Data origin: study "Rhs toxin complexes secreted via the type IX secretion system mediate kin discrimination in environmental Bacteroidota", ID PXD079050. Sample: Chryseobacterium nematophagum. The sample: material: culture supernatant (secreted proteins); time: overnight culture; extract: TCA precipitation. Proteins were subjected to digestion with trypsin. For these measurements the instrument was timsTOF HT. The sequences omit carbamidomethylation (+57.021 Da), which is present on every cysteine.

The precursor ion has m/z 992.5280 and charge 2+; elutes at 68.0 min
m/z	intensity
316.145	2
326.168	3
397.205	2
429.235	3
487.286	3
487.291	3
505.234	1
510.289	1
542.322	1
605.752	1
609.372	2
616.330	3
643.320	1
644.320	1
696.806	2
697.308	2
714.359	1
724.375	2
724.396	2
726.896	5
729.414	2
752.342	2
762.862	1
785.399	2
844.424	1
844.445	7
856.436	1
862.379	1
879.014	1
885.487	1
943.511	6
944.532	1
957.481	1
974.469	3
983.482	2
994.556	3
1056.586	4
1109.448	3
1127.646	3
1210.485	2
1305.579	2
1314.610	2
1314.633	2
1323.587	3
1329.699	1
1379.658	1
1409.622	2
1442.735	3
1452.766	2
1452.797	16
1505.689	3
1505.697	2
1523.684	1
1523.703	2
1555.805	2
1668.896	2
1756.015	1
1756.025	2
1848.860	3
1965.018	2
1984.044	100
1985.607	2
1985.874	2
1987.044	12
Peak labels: 643.32 [y5], 714.36 [y6], 785.40 [y7], 856.44 [y8], 957.48 [y9], 1314.63 [y12], 1442.74 [y13], 1555.81 [y14], 1668.90 [y15], 316.15 [b3], 429.24 [b4], 542.32 [b5], 1984.04 [prec]
What it could be:
- SEVIIKEDLTAAAYAAYR: 0.90
Modifications: none | Mass error: +5.1 ppm | Matched intensity: 47% | Backbone bonds with an ion: 9 of 17 | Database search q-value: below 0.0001 | Protein match: ATPase (D1632_04760, A0A3M7LEJ9) | Location: 89-106 | Organism: Chryseobacterium nematophagum | Order not shown by the fragments: S1-V3, E7-L9, Y14-R18